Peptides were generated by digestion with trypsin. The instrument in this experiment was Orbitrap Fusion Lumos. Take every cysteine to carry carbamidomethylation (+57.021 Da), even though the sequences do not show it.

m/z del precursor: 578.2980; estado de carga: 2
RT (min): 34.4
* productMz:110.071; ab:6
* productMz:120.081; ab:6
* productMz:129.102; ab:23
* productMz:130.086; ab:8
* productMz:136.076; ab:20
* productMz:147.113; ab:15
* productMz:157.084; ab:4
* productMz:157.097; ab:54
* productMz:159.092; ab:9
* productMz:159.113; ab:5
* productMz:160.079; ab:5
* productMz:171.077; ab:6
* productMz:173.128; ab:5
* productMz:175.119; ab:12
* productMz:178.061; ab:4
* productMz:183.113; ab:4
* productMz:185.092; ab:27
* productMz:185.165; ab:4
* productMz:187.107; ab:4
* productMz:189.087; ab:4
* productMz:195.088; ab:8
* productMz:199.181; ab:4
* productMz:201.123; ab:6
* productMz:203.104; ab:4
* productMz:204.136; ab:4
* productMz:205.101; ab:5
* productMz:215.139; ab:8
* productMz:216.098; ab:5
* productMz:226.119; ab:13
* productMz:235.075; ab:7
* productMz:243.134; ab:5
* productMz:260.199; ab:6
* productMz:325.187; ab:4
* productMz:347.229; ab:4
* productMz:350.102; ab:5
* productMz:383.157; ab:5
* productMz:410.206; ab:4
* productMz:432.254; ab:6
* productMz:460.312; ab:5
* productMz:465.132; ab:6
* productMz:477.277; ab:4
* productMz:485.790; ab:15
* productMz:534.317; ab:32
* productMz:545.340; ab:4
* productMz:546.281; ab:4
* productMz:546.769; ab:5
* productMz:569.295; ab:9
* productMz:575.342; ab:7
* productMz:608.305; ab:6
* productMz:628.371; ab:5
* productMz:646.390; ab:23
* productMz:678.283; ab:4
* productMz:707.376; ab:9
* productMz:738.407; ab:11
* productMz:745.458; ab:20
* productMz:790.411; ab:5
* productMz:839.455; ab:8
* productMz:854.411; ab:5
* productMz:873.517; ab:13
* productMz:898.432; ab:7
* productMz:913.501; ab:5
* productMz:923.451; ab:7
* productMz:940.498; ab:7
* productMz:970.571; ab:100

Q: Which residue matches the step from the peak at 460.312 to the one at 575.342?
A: Gap of 115.030 observed, consistent with residue mass 115.027 for asparagine (N) with deamidation.

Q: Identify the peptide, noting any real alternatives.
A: QSTTYN[Deamidated]LSIK (confidence 99%)

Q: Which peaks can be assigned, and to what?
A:
129.102	y1-18
136.076	imm(Y)
147.113	y1
738.407	y6
569.295	precursor-18^2
130.086	y1-17
839.455	y7
575.342	y5
940.498	y8
260.199	y2
216.098	b2
460.312	y4
678.283	b6-18
347.229	y3

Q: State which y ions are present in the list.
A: y1, y2, y3, y4, y5, y6, y7 and y8.